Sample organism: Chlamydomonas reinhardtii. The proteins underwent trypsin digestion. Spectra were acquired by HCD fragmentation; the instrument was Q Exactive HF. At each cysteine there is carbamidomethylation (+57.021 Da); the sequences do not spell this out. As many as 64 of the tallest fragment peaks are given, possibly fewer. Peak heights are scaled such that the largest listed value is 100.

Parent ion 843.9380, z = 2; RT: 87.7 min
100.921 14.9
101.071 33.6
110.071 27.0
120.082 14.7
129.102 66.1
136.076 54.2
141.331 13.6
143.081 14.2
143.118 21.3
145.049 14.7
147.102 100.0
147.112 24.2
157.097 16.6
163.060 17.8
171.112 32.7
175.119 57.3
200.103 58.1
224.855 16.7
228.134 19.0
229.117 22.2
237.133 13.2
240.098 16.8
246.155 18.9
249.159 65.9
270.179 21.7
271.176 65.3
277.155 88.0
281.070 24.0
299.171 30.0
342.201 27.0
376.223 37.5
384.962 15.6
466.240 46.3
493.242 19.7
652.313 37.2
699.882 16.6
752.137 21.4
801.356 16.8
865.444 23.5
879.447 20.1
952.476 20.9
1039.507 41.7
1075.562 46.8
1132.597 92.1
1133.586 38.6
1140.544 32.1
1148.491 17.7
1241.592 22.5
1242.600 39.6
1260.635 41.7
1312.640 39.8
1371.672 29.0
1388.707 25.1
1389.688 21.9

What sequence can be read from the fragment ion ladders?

The precursor sits at m/z 843.9380 with charge 2+, so the neutral mass is 1685.861 Da.

Beginning at water plus a proton (19.018), read the y ions from the C-terminus:
y1 175.119: +156.101 = R
y3 466.240: +291.121 = a gap consistent with Q + Y
y4 652.313: +186.073 = W
y6 879.447: +227.134 = a gap consistent with A + R, or L/I + N, or Q + V
y8 1075.562: +196.115 = a gap consistent with P + V
y9 1132.597: +57.035 = G
y11 1388.707: +256.110 = a mass that would fit Q + Q
Going from the last y ion to the whole peptide (MH+): 298.16 = an unassigned stretch

Start at 1.007 (a proton) and follow the b series from the N-terminus:
b2 143.081: +142.074 = a mass that would fit A + A
b3 200.103: +57.022 = G
b4 299.171: +99.068 = V

Sequence with mass gaps: (142.074 Da)GV(256.110 Da)G(196.115 Da)(227.134 Da)W(291.121 Da)R.

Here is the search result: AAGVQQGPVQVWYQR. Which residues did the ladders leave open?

142.074 = AA (calculated 142.074)
256.110 = QQ (calculated 256.117)
196.115 = PV (calculated 196.121)
227.134 = QV (calculated 227.127)
291.121 = YQ (calculated 291.122)
Its calculated mass is 1685.864 Da, and the precursor gives 1685.861.

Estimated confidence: 0.99
Fragment ions: 101.071 (imm. Q), 136.076 (imm. Y), 143.081 (b2), 175.119 (y1), 200.103 (b3), 228.134 (int(AGV)), 271.176 (a4), 299.171 (b4), 466.240 (y3), 652.313 (y4), 879.447 (y6), 1075.562 (y8), 1132.597 (y9), 1260.635 (y10), 1371.672 (y11-NH3), 1388.707 (y11)
Looks chimeric with: YLVATTSSSGQAYIAR [z=2] - 246.155 (y2), 277.155 (b2), 376.223 (b3), 952.476 (y9), 1039.507 (y10), 1312.640 (y13)